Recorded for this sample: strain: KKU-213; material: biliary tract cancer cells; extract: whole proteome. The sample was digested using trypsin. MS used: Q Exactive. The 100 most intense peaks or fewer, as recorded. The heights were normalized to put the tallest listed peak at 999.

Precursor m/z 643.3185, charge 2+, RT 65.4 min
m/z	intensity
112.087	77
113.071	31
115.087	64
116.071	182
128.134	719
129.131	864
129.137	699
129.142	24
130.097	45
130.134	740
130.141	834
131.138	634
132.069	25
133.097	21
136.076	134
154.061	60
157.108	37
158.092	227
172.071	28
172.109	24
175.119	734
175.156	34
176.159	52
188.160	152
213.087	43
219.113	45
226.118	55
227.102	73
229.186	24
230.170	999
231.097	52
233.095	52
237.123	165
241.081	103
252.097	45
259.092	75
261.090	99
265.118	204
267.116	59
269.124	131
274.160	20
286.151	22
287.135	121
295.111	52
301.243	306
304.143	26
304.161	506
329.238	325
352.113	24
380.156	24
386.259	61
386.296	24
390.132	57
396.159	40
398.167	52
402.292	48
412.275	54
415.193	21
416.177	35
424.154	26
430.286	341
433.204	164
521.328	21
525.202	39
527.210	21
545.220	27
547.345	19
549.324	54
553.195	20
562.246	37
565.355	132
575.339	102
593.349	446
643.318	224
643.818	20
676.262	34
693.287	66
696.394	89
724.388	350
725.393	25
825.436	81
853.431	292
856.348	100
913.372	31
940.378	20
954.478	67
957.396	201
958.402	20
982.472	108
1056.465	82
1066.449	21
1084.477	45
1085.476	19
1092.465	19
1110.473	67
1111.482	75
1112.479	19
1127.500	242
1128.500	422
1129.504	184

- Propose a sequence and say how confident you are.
  (tmt)-VTYMEEER (99%)

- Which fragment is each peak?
  175.119 (y1+), 304.161 (y2+), 433.204 (y3+), 562.246 (y4+), 693.287 (y5+), 856.348 (y6+), 957.396 (y7+), 329.238 (b1+), 430.286 (b2+), 593.349 (b3+), 724.388 (b4+), 853.431 (b5+), 982.472 (b6+), 157.108 (y1-H2O+), 158.092 (y1-NH3+), 286.151 (y2-H2O+), 287.135 (y2-NH3+), 415.193 (y3-H2O+), 416.177 (y3-NH3+), 545.220 (y4-NH3+), 676.262 (y5-NH3+), 940.378 (y7-NH3+), 412.275 (b2-H2O+), 575.339 (b3-H2O+), 301.243 (a1+), 402.292 (a2+), 565.355 (a3+), 696.394 (a4+), 825.436 (a5+), 954.478 (a6+), 643.318 (p++), 231.097 (int. EE-CO), 233.095 (int. ME-CO), 237.123 (int. TY-CO), 241.081 (int. EE-H2O), 259.092 (int. EE), 261.090 (int. ME), 265.118 (int. TY), 267.116 (int. YM-CO), 295.111 (int. YM), 390.132 (int. MEE), 396.159 (int. TYM), 424.154 (int. YME), 525.202 (int. TYME), 553.195 (int. YMEE), 112.087 (immonium R-NH3), 136.076 (immonium Y), 230.170 (whole tag), 128.134 (reporter ion), 129.131 (reporter ion), 129.137 (reporter ion), 129.142 (reporter ion), 130.134 (reporter ion), 130.141 (reporter ion), 131.138 (reporter ion), 643.818 (p++ isotope), 725.393 (b4+ isotope), 958.402 (y7+ isotope)